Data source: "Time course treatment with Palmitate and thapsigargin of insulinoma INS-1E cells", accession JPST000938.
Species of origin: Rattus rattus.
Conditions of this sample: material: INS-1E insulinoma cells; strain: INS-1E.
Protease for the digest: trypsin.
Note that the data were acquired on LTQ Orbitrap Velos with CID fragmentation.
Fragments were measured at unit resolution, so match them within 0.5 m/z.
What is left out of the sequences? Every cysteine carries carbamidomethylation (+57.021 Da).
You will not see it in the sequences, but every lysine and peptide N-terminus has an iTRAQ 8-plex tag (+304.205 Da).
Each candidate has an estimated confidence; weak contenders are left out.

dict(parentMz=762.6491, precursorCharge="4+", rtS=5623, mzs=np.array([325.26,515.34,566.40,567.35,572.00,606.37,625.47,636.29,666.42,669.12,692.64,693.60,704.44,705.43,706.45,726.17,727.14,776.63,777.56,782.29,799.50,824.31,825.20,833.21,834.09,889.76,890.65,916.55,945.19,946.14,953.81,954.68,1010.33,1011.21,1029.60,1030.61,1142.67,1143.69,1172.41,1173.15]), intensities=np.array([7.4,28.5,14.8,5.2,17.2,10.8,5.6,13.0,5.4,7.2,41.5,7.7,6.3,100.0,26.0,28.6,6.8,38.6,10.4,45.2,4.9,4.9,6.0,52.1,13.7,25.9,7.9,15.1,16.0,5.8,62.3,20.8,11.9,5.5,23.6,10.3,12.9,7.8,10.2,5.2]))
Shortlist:
* DDAVPNLIQLITNSVEM[Oxidation]HAYTVQR	very high, 99%
Theoretical neutral mass: 3046.5700 Da | Explained intensity: 73% | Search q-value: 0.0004 | Protein: AP-1 complex subunit gamma (Ap1g1, A0A8I5Y697) | Precursor neutral mass: 3046.567 Da | Stretches of unproven order: D1-A3, P5-N6, V15-A19, Y20-R24
Fragment annotation: {"b4": 705.43, "y16^2+": 953.81, "y14^2+": 833.21, "b10^2+": 692.64, "y13^2+": 776.63, "y12^2+": 726.17, "b7^2+": 515.34, "b4 isotope": 706.45, "y15^2+": 889.76, "b7": 1029.60, "b8^2+": 572.00, "b6": 916.55, "b8": 1142.67, "y17^2+": 1010.33, "b3": 606.37, "b7 isotope": 1030.61, "y20^2+": 1172.41, "b8 isotope": 1143.69, "y11^2+": 669.12, "y10^2+": 625.47, "y5": 666.42, "b12^2+": 799.50}